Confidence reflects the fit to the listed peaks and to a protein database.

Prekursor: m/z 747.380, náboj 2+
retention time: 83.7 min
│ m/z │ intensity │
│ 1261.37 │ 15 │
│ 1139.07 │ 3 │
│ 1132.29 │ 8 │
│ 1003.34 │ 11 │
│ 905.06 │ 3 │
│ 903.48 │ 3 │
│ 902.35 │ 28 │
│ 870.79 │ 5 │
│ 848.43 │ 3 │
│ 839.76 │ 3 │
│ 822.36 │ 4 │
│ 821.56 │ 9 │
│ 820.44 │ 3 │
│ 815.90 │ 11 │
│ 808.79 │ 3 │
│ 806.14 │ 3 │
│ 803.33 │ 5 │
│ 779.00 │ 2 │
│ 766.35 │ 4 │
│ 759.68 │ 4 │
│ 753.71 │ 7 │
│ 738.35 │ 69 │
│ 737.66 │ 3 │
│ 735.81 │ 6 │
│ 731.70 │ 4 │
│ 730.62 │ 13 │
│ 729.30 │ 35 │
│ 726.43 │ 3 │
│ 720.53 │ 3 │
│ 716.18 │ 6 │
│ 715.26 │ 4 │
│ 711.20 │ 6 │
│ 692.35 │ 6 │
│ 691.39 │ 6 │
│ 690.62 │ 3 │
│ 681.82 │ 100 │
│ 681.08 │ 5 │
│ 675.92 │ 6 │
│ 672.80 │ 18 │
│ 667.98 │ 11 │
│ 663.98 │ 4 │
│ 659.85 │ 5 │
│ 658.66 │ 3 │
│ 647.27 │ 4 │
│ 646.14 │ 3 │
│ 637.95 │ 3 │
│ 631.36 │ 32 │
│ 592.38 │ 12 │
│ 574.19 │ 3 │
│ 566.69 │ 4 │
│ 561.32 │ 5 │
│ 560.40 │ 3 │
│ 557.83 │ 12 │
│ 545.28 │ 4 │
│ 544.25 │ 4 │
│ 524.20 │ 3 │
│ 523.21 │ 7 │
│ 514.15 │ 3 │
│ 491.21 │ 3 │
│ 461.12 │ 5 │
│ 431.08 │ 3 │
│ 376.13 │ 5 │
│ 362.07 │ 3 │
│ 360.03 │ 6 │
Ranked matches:
  [+229.1629]-GLNSDSVTEETL (0.99)
Mods: a TMT 6/10/11-plex tag on the N-terminus
Molecular formula: C59[13C]4H105N14[15N]O26
Calculated mass: 1492.7460 Da
Bonds covered: 7 of 11
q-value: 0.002
Protein: Carbamoyl-phosphate synthase [ammonia], mitochondrial (Cps1, Q8C196)
Position in protein: 893-904
Taxon: Mus musculus
Specificity: one end was not made by the enzyme
Peak labels:
362.07	y3
491.21	y4
592.38	y5
514.15	b3
716.18	b5
803.33	b6
902.35	b7
1003.34	b8
1132.29	b9
1261.37	b10
574.19	y5-H2O
738.35	precursor-H2O(2+)
903.48	b7 iso1

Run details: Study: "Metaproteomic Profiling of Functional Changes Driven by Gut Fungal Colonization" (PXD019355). Sample species: Mus musculus. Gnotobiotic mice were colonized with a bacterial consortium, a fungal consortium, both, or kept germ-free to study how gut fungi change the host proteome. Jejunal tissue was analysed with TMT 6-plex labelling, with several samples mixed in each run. The sample: material: jejunal tissue. For digestion, trypsin was used. The spectra come from Orbitrap Fusion Lumos, and fragmentation was by CID. Fragment tolerance: 0.5 m/z.